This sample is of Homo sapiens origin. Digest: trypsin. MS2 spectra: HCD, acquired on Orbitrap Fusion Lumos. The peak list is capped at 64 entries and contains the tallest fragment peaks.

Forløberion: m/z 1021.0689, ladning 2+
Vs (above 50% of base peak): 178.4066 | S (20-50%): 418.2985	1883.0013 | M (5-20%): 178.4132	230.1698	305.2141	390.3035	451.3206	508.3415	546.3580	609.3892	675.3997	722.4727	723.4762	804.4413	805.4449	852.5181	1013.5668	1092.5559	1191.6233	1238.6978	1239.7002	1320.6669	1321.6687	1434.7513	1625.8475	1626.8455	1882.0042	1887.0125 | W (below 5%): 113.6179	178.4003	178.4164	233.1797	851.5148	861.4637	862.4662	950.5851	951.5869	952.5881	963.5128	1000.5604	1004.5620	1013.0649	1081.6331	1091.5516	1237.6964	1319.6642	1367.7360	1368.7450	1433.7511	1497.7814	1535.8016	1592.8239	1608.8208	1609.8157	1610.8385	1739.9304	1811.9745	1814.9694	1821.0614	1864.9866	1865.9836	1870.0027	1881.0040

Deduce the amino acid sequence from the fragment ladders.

At charge 2+, a precursor m/z of 1021.0689 gives a neutral mass of 2040.123 Da.

From a start of water plus a proton (19.018), the y ions read from the C-terminal end:
y1 451.3206: +432.3028 = K(+304.21)
y2 508.3415: +57.0209 = G
y3 609.3892: +101.0477 = T
y4 722.4727: +113.0835 = L/I
y5 851.5148: +129.0421 = E
y6 950.5851: +99.0703 = V
y? 1237.6964: +287.1113 = possibly T + W (order not shown)
Gap between the last y ion and the whole peptide (MH+): 803.43 = residues left unassigned

Reading from the N-terminal end, the b series starts at a proton (1.007):
b1 418.2985: +417.2912 = L/I with the terminal +304.21
b2 546.3580: +128.0595 = Q
b3 675.3997: +129.0417 = E
b4 804.4413: +129.0416 = E
b5 861.4637: +57.0224 = G
b7 1091.5516: +230.0879 = possibly E + T (order not shown)
b9 1319.6642: +228.1126 = possibly D + L/I, or E + V, or M + P (order not shown)

The steps fix (tmtpro)-LQEEG<gap 230.0879>VELTGK(tmtpro), where a mass stands for residues that they leave open. Mass does not tell L from I, so L stands for either.

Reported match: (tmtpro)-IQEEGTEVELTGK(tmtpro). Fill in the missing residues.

TE accounts for the 230.0879 gap (calc. 230.090).
Whole peptide: calculated 2040.124 Da, measured 2040.123.

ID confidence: 99%
Identified fragments: 305.2141 is intact tag | 390.3035 is a1 | 418.2985 is b1 | 451.3206 is y1 | 508.3415 is y2 | 546.3580 is b2 | 609.3892 is y3 | 675.3997 is b3 | 722.4727 is y4 | 804.4413 is b4 | 851.5148 is y5 | 861.4637 is b5 | 950.5851 is y6 | 1091.5516 is b7 | 1237.6964 is y9 | 1319.6642 is b9